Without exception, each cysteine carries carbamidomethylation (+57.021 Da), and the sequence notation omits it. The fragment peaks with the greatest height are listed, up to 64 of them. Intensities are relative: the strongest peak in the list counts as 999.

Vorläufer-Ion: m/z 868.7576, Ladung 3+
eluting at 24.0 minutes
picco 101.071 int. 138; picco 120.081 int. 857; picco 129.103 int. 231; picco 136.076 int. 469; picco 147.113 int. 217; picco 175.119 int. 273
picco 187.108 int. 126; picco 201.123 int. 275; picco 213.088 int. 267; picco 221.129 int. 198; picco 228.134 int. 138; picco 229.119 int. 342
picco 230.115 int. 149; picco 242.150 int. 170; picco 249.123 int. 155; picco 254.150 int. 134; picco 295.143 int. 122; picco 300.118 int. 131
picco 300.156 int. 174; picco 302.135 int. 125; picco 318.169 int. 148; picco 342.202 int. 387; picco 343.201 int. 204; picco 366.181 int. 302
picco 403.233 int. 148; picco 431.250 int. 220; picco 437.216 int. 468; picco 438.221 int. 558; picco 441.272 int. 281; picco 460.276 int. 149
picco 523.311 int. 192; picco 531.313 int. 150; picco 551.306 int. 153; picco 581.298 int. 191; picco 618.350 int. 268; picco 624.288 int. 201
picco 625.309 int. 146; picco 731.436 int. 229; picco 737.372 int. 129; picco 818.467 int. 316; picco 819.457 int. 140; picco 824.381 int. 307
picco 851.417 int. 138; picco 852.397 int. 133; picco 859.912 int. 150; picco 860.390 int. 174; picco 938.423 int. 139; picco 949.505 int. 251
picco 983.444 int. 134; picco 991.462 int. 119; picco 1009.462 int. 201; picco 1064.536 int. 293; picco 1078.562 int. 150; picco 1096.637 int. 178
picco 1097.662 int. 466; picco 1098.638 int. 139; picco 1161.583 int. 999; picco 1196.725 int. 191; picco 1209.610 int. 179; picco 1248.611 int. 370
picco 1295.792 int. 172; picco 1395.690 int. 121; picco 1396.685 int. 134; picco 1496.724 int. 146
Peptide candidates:
  VSDYMTLQAVTFSPDMSLSAALEK, very strong, 99%
PTMs: none
Precursor mass error: +0.4 ppm
Bond coverage: 16 of 23
From protein: Inosine monophosphate dehydrogenase-related protein (VC_1031, Q9KT74)
Residues: 14-37
Order taken from the database: V1-S2, Y4-Q8, A21-E23
Annotation: 101.071: imm Q, 120.081: imm F, 129.103: y1-H2O, 136.076: imm Y, 147.113: y1, 187.108: b2, 230.115: internal SAA, 300.118: internal SPD, 302.135: b3, 343.201: internal TLQ, 460.276: y4, 531.313: y5, 581.298: y11^2, 618.350: y6, 731.436: y7, 818.467: y8, 938.423: b8, 949.505: y9, 991.462: b9-H2O, 1009.462: b9, 1064.536: y10, 1161.583: y11, 1248.611: y12, 1395.690: y13, 1396.685: y13 isotope, 1496.724: y14

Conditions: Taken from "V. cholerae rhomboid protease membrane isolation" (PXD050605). The sample was obtained from Vibrio cholerae O1 biovar El Tor str. N16961. Sample conditions: strain: N16961; material: membrane fraction; fraction: gel band 10. Peptides were produced with trypsin as the protease. Recorded on Orbitrap Fusion Lumos.